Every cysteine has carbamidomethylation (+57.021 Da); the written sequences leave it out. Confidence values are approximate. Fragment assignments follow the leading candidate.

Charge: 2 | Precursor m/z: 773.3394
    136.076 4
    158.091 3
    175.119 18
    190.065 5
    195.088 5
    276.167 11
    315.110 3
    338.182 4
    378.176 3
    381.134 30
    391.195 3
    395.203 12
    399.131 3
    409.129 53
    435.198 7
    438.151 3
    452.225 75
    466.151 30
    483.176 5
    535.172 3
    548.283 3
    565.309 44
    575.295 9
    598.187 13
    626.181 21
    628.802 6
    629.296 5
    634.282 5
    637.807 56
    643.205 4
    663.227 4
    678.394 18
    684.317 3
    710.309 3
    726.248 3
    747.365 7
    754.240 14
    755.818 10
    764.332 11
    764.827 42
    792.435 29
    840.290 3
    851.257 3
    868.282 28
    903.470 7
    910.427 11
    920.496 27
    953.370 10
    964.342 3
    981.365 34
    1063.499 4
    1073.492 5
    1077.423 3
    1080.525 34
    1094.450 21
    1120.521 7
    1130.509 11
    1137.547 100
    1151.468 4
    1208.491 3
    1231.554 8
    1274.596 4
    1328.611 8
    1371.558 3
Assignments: y10 = 1137.55, y4 = 452.23, y11 2+ = 637.81, b3 = 409.13, y5 = 565.31, precursor-NH3 2+ = 764.83, b8 = 981.37, y9 = 1080.53, a3 = 381.13, b4 = 466.15, y7 = 792.44, b7 = 868.28, y8 = 920.50, b9 = 1094.45, b5 = 626.18, y6 = 678.39, y1 = 175.12, b6 = 754.24, a5 = 598.19, y3 = 395.20, precursor-H2O 2+ = 764.33, a8 = 953.37, y10-NH3 = 1120.52, y8-NH3 = 903.47, y4-NH3 = 435.20, y11-NH3 2+ = 629.30, int(HG) = 195.09, int(HGCQ) = 483.18, y2 = 338.18, b10 = 1151.47, y9-NH3 = 1063.50, y11 = 1274.60, imm. Y = 136.08, b8-NH3 = 964.34, b7-NH3 = 851.26, y5-NH3 = 548.28, a7 = 840.29, b11 = 1208.49, int(IGGY) = 391.20, b9-NH3 = 1077.42, b12 = 1371.56, a6 = 726.25, y3-NH3 = 378.18, y1-NH3 = 158.09
First choice: CQ(-17.03)HGCQNIIGGYR (45%); else CQ(-17.03)HGCQNILGGYR (45%)
These differ only by I and L, which have the same mass.
Precursor neutral mass: 1544.664 Da

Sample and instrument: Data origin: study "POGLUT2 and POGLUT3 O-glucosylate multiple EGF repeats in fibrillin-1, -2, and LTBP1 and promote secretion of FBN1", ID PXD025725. Sampled organism(s): Homo sapiens. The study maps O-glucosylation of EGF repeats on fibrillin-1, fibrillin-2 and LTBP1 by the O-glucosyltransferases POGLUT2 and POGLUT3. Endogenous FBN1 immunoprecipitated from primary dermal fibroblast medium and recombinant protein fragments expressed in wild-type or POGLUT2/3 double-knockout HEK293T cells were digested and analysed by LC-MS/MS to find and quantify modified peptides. The sample: strain: HEK293T; material: recombinant protein purified from conditioned medium; genotype: wild type; protein: FBN1 C-terminal fragment. Protease for the digest: trypsin. Run on Q Exactive, fragmented with HCD.